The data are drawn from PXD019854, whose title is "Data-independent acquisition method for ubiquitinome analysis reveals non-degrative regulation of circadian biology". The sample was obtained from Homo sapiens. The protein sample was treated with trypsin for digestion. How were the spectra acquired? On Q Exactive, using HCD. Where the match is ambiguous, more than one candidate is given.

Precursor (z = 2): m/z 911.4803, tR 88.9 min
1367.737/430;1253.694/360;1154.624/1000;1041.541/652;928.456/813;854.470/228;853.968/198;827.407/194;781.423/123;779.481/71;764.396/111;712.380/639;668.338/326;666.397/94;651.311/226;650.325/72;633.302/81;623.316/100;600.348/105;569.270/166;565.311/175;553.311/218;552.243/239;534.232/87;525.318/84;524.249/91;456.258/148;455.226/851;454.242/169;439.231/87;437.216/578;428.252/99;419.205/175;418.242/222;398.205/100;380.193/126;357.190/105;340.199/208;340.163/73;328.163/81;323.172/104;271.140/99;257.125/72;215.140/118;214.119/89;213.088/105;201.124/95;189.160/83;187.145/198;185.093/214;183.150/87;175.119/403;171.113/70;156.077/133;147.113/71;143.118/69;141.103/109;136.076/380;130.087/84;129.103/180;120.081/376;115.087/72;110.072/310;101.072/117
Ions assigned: Imm-F (120.081); y1 (175.119); a2 (185.093); internal-IT-CO (187.145); b2 (213.088); internal-NV (214.119); internal-IT (215.140); internal-PK[GG] (340.199); internal-K[GG]N (357.190); y4 (418.242); b3-H2O (437.216); internal-PK[GG]N (454.242); b3 (455.226); internal-K[GG]NV (456.258); b4-NH3 (552.243); internal-PK[GG]NV (553.311); y5 (565.311); b4 (569.270); b5-H2O (650.325); b5-NH3 (651.311); internal-PK[GG]NVL (666.397); b5 (668.338); y6 (712.380); b6-NH3 (764.396); internal-PK[GG]NVLI (779.481); b6 (781.423); y7 (827.407); y14^2 (853.968); y14^2 M+1 (854.470); y8 (928.456); y9 (1041.541); y10 (1154.624); y11 (1253.694); y12 (1367.737)
ID: DPK[GG]NVLITDFFGSVR
Posterior probability: 99%
Mods: a diglycine remnant of ubiquitin on K3 | Molecular formula: C82H128N22O25 | Theoretical neutral mass: 1820.9421 Da | Precursor mass error: +2.2 ppm | Bonds covered: 12 of 14 | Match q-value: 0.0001 | Protein: GPI-anchor transamidase (PIGK, Q92643) | Location: 294-308 | Organism: Homo sapiens | Residues whose order the peaks leave open: G12-V14